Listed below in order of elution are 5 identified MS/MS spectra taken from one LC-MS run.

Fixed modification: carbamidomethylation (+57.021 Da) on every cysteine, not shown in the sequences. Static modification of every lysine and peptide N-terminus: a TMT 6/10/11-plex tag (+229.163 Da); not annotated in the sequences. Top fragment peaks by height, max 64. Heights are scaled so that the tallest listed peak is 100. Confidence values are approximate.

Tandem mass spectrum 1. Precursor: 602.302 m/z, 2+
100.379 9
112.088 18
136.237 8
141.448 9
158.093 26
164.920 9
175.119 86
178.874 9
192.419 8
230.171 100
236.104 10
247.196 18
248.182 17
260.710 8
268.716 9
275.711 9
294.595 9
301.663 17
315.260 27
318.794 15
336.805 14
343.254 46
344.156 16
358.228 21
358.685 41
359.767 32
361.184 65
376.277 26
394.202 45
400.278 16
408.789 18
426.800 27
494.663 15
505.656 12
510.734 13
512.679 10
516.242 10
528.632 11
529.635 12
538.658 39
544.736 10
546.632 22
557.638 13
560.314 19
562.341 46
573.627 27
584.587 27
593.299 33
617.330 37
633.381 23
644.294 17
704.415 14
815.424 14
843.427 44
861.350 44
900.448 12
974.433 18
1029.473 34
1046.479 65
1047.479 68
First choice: LGCGPEGER
Chance of being right: 99%
Monoisotopic mass: 1202.5917 Da | Explained intensity: 43% | Bond coverage: 7 of 8 | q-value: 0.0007
Annotated peaks:
| m/z | ion |
|---|---|
| 112.088 | imm R-NH3 |
| 158.093 | y1-NH3 |
| 175.119 | y1 |
| 230.171 | intact tag |
| 315.260 | a1 |
| 343.254 | b1 |
| 344.156 | y3-NH3 |
| 361.184 | y3 |
| 400.278 | b2 |
| 560.314 | b3 |
| 593.299 | precursor-H2O++ |
| 617.330 | b4 |
| 644.294 | y6 |
| 843.427 | b6 |
| 861.350 | y8 |
| 900.448 | b7 |
| 1029.473 | b8 |

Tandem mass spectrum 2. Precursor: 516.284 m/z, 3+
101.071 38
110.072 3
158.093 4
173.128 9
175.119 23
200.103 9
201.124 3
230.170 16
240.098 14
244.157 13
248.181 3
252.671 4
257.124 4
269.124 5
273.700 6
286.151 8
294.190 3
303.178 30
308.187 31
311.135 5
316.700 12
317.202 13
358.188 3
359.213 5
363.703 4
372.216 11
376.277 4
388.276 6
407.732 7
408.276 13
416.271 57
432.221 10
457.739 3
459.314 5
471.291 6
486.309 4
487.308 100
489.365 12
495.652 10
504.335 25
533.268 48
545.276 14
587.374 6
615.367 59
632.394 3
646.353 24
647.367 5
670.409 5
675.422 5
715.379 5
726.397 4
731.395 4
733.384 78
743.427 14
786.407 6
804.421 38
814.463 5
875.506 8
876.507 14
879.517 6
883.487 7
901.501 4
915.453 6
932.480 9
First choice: SVAQQASLTEQR
Chance of being right: 99%
Monoisotopic mass: 1545.8314 Da | Explained intensity: 71% | Bond coverage: 11 of 11 | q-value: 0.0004
Annotated peaks:
| m/z | ion |
|---|---|
| 101.071 | imm Q |
| 158.093 | y1-NH3 |
| 173.128 | internal SL-CO |
| 175.119 | y1 |
| 200.103 | internal AQ |
| 201.124 | internal SL |
| 230.170 | intact tag |
| 257.124 | internal QQ |
| 286.151 | y2-NH3 |
| 303.178 | y2 |
| 317.202 | b1 |
| 358.188 | y6-H2O++ |
| 388.276 | a2 |
| 416.271 | b2 |
| 432.221 | y3 |
| 457.739 | y8-H2O++ |
| 459.314 | a3 |
| 487.308 | b3 |
| 533.268 | y4 |
| 587.374 | a4 |
| 615.367 | b4 |
| 646.353 | y5 |
| 715.379 | y6-H2O |
| 726.397 | b5-NH3 |
| 733.384 | y6 |
| 743.427 | b5 |
| 786.407 | y7-H2O |
| 804.421 | y7 |
| 814.463 | b6 |
| 883.487 | b7-H2O |
| 901.501 | b7 |
| 915.453 | y8-NH3 |
| 932.480 | y8 |

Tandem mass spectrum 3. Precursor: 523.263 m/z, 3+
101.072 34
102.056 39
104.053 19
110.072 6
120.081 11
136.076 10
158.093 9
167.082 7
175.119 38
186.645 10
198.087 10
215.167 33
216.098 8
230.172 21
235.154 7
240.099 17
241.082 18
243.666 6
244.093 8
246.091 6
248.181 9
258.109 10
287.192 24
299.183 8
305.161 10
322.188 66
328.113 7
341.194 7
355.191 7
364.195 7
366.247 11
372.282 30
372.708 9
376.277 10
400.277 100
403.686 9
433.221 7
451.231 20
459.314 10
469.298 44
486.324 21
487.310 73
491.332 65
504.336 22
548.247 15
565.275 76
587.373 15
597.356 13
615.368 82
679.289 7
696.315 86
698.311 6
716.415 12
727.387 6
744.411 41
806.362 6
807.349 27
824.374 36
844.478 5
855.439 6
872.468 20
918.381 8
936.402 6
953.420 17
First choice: GISQEQMNEFR
Chance of being right: 99%
Monoisotopic mass: 1566.7663 Da | Explained intensity: 79% | Bond coverage: 10 of 10 | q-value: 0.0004
Annotated peaks:
| m/z | ion |
|---|---|
| 101.072 | imm Q |
| 102.056 | imm E |
| 104.053 | imm M |
| 120.081 | imm F |
| 158.093 | y1-NH3 |
| 175.119 | y1 |
| 198.087 | internal SQ-H2O |
| 216.098 | internal SQ |
| 230.172 | intact tag |
| 240.099 | internal QE-H2O |
| 244.093 | internal NE |
| 246.091 | internal MN |
| 258.109 | internal QE |
| 287.192 | b1 |
| 305.161 | y2-NH3 |
| 322.188 | y2 |
| 372.282 | a2 |
| 400.277 | b2 |
| 403.686 | y6-H2O++ |
| 433.221 | y3-H2O |
| 451.231 | y3 |
| 459.314 | a3 |
| 469.298 | b3-H2O |
| 487.310 | b3 |
| 548.247 | y4-NH3 |
| 565.275 | y4 |
| 587.373 | a4 |
| 597.356 | b4-H2O |
| 615.368 | b4 |
| 679.289 | y5-NH3 |
| 696.315 | y5 |
| 716.415 | a5 |
| 727.387 | b5-NH3 |
| 744.411 | b5 |
| 806.362 | y6-H2O |
| 807.349 | y6-NH3 |
| 824.374 | y6 |
| 844.478 | a6 |
| 855.439 | b6-NH3 |
| 872.468 | b6 |
| 953.420 | y7 |

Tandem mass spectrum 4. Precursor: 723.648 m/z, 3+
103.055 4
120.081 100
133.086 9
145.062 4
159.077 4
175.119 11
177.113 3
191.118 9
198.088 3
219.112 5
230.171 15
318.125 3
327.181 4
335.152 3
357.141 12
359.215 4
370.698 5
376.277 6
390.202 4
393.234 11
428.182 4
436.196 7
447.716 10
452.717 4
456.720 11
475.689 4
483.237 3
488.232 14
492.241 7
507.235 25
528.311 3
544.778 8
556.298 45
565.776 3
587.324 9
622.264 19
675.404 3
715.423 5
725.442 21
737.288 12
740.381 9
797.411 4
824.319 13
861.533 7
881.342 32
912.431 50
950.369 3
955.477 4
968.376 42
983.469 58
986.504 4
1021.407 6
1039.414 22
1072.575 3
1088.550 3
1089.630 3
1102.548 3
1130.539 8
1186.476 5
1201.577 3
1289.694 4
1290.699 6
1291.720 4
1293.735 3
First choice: YYPSGDAFASGSDDATCR
Chance of being right: 99%
Monoisotopic mass: 2167.9320 Da | Explained intensity: 75% | Bond coverage: 16 of 17 | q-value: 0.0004
Annotated peaks:
| m/z | ion |
|---|---|
| 120.081 | imm F |
| 145.062 | internal SG |
| 159.077 | internal AS |
| 175.119 | y1 |
| 191.118 | internal AF-CO |
| 219.112 | internal AF |
| 230.171 | intact tag |
| 318.125 | y2-NH3 |
| 335.152 | y2 |
| 357.141 | internal PSGD |
| 393.234 | b1 |
| 428.182 | internal PSGDA |
| 436.196 | y3 |
| 475.689 | y9-H2O++ |
| 507.235 | y4 |
| 556.298 | b2 |
| 622.264 | y5 |
| 737.288 | y6 |
| 740.381 | b4 |
| 797.411 | b5 |
| 824.319 | y7 |
| 881.342 | y8 |
| 912.431 | b6 |
| 950.369 | y9-H2O |
| 955.477 | a7 |
| 968.376 | y9 |
| 983.469 | b7 |
| 1021.407 | y10-H2O |
| 1039.414 | y10 |
| 1102.548 | a8 |
| 1130.539 | b8 |
| 1186.476 | y11 |
| 1201.577 | b9 |

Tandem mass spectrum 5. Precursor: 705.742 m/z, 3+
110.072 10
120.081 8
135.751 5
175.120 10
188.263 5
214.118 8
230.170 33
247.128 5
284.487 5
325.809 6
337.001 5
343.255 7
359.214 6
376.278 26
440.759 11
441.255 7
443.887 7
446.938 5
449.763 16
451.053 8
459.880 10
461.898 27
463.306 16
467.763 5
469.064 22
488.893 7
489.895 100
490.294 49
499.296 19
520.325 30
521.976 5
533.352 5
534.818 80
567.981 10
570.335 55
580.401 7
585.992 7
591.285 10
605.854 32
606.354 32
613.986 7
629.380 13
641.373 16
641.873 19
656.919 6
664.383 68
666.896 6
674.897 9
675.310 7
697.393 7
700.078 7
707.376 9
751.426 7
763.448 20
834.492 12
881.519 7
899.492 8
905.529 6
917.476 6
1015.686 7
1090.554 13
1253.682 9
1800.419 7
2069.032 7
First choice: LAGASPATVAAAAAVGSGSK
Chance of being right: 90%
Monoisotopic mass: 2114.2101 Da | Explained intensity: 26% | Bond coverage: 10 of 19 | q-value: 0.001
Annotated peaks:
| m/z | ion |
|---|---|
| 214.118 | internal AAA |
| 230.170 | intact tag |
| 343.255 | b1 |
| 376.278 | y1 |
| 463.306 | y2 |
| 520.325 | y3 |
| 567.981 | y18+++ |
| 629.380 | b5 |
| 664.383 | y5 |
| 700.078 | precursor-NH3+++ |
| 763.448 | y6 |
| 834.492 | y7 |
| 905.529 | y8 |

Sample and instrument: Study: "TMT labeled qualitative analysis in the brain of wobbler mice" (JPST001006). The specimen is from Mus musculus. The study compares brain proteomes of wobbler mice, a model of amyotrophic lateral sclerosis (ALS), with wild-type littermates. Samples were TMT-labelled, pooled and fractionated at high pH; each run is one fraction of the pooled mixture. Brain proteins digested, TMT-labelled, pooled, high-pH reversed-phase fractionated; LC-MS/MS on Q Exactive. Conditions of this sample: material: brain; tmt mix: wobbler and wild type; fraction: 5. Proteins were cut into peptides with trypsin. Mass spectrometer: Q Exactive.